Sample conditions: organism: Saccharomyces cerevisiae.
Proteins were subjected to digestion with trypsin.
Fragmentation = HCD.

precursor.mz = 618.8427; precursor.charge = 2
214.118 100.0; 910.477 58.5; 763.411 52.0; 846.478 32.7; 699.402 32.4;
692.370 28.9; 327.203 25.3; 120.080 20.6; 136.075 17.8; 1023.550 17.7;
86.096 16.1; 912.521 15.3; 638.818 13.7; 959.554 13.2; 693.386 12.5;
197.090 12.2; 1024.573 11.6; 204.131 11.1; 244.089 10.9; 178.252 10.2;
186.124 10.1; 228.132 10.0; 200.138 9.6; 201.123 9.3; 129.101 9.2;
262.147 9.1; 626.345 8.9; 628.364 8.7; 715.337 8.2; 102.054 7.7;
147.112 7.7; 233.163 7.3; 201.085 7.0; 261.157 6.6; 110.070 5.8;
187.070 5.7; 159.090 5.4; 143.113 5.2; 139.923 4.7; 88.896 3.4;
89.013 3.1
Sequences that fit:
1. VNIFAGM(+15.99)IISR	very strong, 99%
Modifications: oxidation on M7; Elemental formula: C55H93N15O15S; Theoretical neutral mass: 1235.6696 Da; Intensity explained: 64%; Bonds covered: 5 of 10; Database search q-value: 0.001; Residues the ladder does not order: V1-N2, G6-I9, S10-R11
What each peak is:
m/z 86.096: Imm-L/I
m/z 120.080: Imm-F
m/z 186.124: a2+
m/z 197.090: b2-NH3+
m/z 200.138: int NI-CO
m/z 201.123: int IS
m/z 214.118: b2+
m/z 228.132: int NI
m/z 233.163: int IF-CO
m/z 261.157: int IF
m/z 262.147: y2+
m/z 327.203: b3+
m/z 692.370: y6+
m/z 763.411: y7+
m/z 846.478: y8-CH4SO+
m/z 910.477: y8+
m/z 1023.550: y9+